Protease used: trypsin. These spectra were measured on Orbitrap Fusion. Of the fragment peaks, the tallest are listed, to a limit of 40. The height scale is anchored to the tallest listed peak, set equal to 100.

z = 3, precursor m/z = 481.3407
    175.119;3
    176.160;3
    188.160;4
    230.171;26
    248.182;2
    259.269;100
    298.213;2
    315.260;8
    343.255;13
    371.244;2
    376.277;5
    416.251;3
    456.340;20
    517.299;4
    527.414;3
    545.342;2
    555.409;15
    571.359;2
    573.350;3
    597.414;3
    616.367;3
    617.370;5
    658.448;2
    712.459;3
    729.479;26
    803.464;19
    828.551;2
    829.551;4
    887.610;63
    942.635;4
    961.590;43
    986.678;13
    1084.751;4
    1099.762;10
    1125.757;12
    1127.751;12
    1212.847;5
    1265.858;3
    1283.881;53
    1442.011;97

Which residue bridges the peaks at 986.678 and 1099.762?
The peaks are 113.084 apart, matching leucine or isoleucine (L/I) with residue mass 113.084.

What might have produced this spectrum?
(+229.16)-LLVPGK(+229.16)K(+229.16)
Conf.: 98%

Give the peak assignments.
y1 = 376.277 | y4 = 887.610 | y5 = 986.678 | y6 = 1099.762 | b1 = 343.255 | b2 = 456.340 | b3 = 555.409 | a1 = 315.260 | a3 = 527.414 | prec = 1442.011 | tag ion = 230.171